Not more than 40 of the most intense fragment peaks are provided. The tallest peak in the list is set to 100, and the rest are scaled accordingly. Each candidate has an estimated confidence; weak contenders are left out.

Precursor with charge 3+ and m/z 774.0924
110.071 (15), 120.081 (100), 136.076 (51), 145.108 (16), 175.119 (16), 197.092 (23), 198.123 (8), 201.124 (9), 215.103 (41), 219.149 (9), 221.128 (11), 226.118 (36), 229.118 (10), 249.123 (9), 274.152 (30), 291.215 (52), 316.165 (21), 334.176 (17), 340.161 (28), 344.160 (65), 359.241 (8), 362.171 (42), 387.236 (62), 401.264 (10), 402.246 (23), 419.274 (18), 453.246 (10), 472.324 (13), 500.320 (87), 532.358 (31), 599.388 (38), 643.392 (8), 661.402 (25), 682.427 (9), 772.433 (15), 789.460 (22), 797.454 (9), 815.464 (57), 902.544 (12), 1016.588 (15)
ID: [iTRAQ4plex]-EIIVTDYTPQNLQELQK[iTRAQ4plex]
Confidence: firm
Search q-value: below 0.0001 | From protein: Indolethylamine N-methyltransferase (Inmt, P40936) | Taxon: Mus musculus
What each peak is: 291.215 = y1 | 419.274 = y2 | 532.358 = y3 | 661.402 = y4 | 789.460 = y5 | 902.544 = y6 | 1016.588 = y7 | 274.152 = b1 | 387.236 = b2 | 500.320 = b3 | 599.388 = b4 | 815.464 = b6 | 401.264 = y2-H2O | 402.246 = y2-NH3 | 643.392 = y4-H2O | 772.433 = y5-NH3 | 682.427 = b5-H2O | 797.454 = b6-H2O | 359.241 = a2 | 472.324 = a3 | 198.123 = int(PQ-CO) | 201.124 = int(VT) | 226.118 = int(PQ) | 340.161 = int(PQN) | 344.160 = int(YTP-H2O) | 362.171 = int(YTP) | 453.246 = int(PQNL) | 136.076 = Imm-Y | 145.108 = whole tag

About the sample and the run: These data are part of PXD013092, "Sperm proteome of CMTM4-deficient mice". Organism of origin: Mus musculus. Sample conditions: material: sperm; itraq mix: Cmtm4 knockout and wild type. The proteins were cleaved with trypsin. Which instrument? Q Exactive.